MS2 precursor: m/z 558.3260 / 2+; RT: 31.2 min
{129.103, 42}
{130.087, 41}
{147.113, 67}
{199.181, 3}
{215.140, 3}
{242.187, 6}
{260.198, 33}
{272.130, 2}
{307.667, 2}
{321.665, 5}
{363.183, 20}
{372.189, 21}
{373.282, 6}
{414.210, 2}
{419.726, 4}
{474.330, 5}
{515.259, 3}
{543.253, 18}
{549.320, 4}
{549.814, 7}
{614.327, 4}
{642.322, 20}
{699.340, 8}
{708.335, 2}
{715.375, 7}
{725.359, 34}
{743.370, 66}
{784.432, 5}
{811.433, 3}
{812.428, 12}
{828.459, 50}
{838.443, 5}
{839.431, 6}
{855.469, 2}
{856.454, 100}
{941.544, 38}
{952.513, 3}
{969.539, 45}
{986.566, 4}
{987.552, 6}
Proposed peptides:
#1 REQEVTLLK: near certain, 99%
Elemental formula: C48H86N14O16; Monoisotopic mass: 1114.6346 Da; Intensity explained: 93%; Bond coverage: 6 of 8; From protein: Myosin-11a isoform X1 (myh11a, A0A8M9QFE6); Location: 1179-1187; Protein's organism: Danio rerio; Order not shown by the fragments: R1-Q3
Peak annotations:
  129.103 y1-18
  130.087 y1-17
  147.113 y1
  215.140 internal TL
  242.187 y2-18
  260.198 y2
  272.130 b4^2+
  321.665 b5^2+
  363.183 b6-18^2+
  372.189 b6^2+
  373.282 y3
  414.210 b3
  419.726 b7-18^2+
  474.330 y4
  515.259 a4
  543.253 b4
  549.320 precursor-18^2+
  549.814 precursor-17^2+
  614.327 a5
  642.322 b5
  715.375 a6
  725.359 b6-18
  743.370 b6
  828.459 a7
  838.443 b7-18
  839.431 b7-17
  856.454 b7
  941.544 a8
  952.513 b8-17
  969.539 b8

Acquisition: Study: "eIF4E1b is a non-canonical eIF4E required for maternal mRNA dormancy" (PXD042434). Taxon: Danio rerio. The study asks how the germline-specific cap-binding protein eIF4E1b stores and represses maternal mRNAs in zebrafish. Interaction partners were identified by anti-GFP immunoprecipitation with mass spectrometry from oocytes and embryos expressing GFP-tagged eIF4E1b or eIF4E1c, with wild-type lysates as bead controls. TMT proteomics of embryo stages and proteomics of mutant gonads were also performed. Digestion was done with trypsin. Ions fragmented via HCD.